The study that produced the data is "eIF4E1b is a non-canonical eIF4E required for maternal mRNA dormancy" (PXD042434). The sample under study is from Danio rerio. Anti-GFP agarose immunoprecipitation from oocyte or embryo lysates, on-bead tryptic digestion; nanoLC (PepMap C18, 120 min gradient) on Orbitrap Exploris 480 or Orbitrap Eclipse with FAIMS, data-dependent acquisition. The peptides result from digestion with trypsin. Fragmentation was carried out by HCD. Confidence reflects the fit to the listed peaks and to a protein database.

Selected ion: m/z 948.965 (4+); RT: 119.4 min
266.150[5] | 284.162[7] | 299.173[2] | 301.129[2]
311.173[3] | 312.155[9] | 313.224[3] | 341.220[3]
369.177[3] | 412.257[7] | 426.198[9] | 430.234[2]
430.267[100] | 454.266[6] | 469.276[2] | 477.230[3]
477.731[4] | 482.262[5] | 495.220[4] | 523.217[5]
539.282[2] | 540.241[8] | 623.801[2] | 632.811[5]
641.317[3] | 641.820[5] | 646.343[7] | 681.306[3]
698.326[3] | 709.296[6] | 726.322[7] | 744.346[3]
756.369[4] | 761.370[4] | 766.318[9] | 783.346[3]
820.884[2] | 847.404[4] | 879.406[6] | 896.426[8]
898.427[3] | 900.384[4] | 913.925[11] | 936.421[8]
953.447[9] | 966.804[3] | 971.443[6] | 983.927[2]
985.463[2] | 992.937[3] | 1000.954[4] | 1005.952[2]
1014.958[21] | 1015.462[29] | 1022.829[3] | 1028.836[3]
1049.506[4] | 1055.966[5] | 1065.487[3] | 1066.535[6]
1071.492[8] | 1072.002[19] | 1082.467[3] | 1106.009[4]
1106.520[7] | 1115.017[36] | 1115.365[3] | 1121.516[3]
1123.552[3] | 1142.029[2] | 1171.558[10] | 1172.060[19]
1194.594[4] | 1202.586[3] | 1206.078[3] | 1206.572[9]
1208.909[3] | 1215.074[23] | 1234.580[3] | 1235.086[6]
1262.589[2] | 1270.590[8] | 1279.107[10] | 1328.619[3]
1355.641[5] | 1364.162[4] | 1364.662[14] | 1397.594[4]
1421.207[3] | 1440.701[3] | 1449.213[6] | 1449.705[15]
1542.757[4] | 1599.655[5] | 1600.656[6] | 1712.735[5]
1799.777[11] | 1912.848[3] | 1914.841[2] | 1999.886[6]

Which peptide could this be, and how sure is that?
GLPDVNNWGLGLQSLSLSDWERPWSSHDTDPSVK (almost certain)

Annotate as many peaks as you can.
430.27 (y4) | 646.34 (y6) | 761.37 (y7) | 898.43 (y8) | 985.46 (y9) | 1355.64 (y12) | 756.37 (y13++) | 820.88 (y14++) | 913.93 (y15++) | 971.44 (y16++) | 1014.96 (y17++) | 1071.49 (y18++) | 1115.02 (y19++) | 1171.56 (y20++) | 1215.07 (y21++) | 1279.11 (y22++) | 1364.16 (y24++) | 1449.21 (y26++) | 482.26 (b5) | 896.43 (b8) | 953.45 (b9) | 1066.54 (b10) | 1123.55 (b11) | 412.26 (y4-H2O) | 744.35 (y7-NH3) | 1005.95 (y17-H2O++) | 1106.01 (y19-H2O++) | 1206.08 (y21-H2O++) | 1206.57 (y21-NH3++) | 1270.59 (y22-NH3++) | 1440.70 (y26-NH3++) | 879.41 (b8-NH3) | 936.42 (b9-NH3) | 1049.51 (b10-NH3) | 1106.52 (b11-NH3) | 454.27 (a5) | 266.15 (int. PSV-H2O) | 284.16 (int. PSV) | 299.17 (int. GLQ) | 301.13 (int. NW) | 312.16 (int. PDV) | 341.22 (int. GLGL) | 426.20 (int. PDVN) | 540.24 (int. PDVNN) | 726.32 (int. PDVNNW) | 1015.46 (y17++ isotope) | 1072.00 (y18++ isotope) | 1172.06 (y20++ isotope) | 1449.71 (y26++ isotope)

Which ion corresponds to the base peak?
At m/z 430.267: y4, corresponding to the last 4 residues (PSVK), charge 1+.

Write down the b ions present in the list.
b5, b8, b9, b10 and b11.